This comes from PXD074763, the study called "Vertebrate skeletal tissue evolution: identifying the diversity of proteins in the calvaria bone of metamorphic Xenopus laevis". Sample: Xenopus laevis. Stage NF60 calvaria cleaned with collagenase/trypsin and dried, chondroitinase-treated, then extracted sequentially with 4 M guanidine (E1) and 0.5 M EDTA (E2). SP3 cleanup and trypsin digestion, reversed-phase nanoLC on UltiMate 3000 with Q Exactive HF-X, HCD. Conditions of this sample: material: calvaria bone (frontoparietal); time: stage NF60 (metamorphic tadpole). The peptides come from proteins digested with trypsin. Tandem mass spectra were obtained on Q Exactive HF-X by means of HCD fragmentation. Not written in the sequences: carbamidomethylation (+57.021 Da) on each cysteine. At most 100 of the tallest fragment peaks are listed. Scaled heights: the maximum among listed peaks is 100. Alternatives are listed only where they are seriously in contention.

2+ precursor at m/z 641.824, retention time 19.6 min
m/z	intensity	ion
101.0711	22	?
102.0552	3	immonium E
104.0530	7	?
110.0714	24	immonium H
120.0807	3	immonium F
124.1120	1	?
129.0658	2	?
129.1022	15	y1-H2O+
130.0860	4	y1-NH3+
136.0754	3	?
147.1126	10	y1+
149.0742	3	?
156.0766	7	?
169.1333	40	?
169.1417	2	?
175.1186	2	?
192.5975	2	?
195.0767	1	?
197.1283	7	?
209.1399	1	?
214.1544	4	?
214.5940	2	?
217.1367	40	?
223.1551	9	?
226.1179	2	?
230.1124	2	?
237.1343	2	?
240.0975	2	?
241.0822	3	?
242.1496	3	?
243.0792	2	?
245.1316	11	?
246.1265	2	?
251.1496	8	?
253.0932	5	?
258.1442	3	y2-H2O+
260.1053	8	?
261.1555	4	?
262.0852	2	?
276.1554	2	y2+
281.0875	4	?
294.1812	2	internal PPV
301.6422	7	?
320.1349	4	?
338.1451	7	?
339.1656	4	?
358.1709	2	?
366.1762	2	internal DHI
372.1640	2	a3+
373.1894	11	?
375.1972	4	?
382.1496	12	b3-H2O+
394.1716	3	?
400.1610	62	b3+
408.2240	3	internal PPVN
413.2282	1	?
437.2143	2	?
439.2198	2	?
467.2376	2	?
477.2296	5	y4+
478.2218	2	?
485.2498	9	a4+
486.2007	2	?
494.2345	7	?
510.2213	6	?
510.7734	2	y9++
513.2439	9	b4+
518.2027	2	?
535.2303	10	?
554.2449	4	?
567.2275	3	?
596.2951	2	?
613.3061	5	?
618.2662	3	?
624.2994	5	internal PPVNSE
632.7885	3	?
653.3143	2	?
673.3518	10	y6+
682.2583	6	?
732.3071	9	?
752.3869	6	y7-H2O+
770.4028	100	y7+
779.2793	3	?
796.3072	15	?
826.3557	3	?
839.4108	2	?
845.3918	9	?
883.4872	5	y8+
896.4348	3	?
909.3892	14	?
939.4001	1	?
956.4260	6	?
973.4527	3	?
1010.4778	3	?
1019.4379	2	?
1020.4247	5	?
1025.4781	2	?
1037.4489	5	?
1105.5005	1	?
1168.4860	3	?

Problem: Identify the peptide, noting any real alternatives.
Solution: FDHIPPVNSEK
Estimated confidence: very high
Probably mixed in: LMQLNM(+15.99)CNNK, 2+, precursor 641.29. Ions: b2+ 245.13, y2+ 261.16, b3+ 373.19, y3+ 375.20, y4+ 535.23, y6+ 796.31, y7+ 909.39, y8+ 1037.45, y9+ 1168.49